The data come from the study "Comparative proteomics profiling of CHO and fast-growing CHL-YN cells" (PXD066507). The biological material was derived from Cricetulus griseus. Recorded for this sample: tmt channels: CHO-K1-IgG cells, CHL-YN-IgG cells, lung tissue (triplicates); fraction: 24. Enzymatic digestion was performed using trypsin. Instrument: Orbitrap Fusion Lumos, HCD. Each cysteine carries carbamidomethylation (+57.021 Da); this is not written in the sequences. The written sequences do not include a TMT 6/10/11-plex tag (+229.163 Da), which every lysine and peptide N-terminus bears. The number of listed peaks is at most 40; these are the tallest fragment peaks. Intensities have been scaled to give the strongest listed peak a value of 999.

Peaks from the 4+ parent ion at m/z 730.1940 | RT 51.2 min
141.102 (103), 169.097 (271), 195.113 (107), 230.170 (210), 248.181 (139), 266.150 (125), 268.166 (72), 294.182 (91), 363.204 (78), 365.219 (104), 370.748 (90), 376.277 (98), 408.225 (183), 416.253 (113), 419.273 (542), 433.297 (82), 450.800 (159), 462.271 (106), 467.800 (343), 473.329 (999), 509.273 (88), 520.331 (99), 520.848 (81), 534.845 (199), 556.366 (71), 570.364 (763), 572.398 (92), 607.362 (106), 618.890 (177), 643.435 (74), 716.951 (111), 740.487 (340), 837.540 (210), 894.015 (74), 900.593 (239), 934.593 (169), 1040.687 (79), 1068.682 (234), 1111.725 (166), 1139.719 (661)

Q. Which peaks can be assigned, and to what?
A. 141.102 (internal PA-CO), 169.097 (internal PA), 195.113 (internal PP), 230.170 (tag ion), 266.150 (internal APP), 268.166 (internal PAV), 294.182 (internal PPV), 363.204 (internal PAPP), 365.219 (internal APPV), 370.748 (y_5²⁺), 376.277 (y_1), 408.225 (internal PPVN), 419.273 (y_6²⁺), 450.800 (b_4²⁺), 462.271 (internal PPPAV), 467.800 (y_7²⁺), 473.329 (y_2), 509.273 (internal PPVNT), 534.845 (b_6²⁺), 570.364 (b_7²⁺), 572.398 (y_3), 618.890 (b_8²⁺), 643.435 (y_4), 716.951 (b_10²⁺), 740.487 (y_5), 837.540 (y_6), 900.593 (b_4), 934.593 (y_7), 1040.687 (a_6), 1068.682 (b_6), 1111.725 (a_7), 1139.719 (b_7)

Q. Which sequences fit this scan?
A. LKAEPAAPPVNTPAPAPPPAVPK
ID confidence: 99%

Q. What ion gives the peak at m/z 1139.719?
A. m/z 1139.719 corresponds to b_7, i.e. the first 7 residues (LKAEPAA), charge 1+.

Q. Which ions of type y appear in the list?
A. y1, y2, y3, y4, y5, y6 and y7.

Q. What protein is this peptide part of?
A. Protein PRRC2A isoform X2 (Prrc2a, A0A9J7F0M1), residues 502 to 524; it is shared, with other genes numbering 2.